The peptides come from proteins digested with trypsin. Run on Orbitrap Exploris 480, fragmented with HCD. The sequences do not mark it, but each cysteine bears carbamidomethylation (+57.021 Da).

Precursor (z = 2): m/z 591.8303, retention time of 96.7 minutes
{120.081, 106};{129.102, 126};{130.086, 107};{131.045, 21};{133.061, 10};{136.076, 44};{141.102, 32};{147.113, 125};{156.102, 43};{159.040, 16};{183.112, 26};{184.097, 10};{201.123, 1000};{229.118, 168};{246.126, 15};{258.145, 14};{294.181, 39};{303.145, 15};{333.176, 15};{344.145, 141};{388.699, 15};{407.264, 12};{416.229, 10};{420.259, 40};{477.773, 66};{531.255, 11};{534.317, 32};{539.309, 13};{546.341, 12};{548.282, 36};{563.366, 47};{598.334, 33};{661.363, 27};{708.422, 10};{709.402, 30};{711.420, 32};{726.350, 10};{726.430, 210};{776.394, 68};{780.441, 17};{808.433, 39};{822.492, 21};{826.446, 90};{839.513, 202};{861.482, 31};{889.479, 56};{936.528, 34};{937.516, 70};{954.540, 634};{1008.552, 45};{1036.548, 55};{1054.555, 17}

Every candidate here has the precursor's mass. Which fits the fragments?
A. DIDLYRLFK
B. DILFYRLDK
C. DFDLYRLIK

DIDLYRLFK, labeled A.

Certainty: near certain, 99%
Marked peaks:
120.081 Imm-F
129.102 y1-H2O
130.086 y1-NH3
136.076 Imm-Y
147.113 y1
201.123 a2
229.118 b2
294.181 y2
344.145 b3
388.699 b6++
407.264 y3
420.259 y6++
477.773 y7++
534.317 y8++
546.341 y4-NH3
548.282 internal DLYR
563.366 y4
709.402 y5-NH3
726.430 y5
776.394 b6
822.492 y6-NH3
839.513 y6
861.482 a7
889.479 b7
936.528 y7-H2O
937.516 y7-NH3
954.540 y7
1008.552 a8
1036.548 b8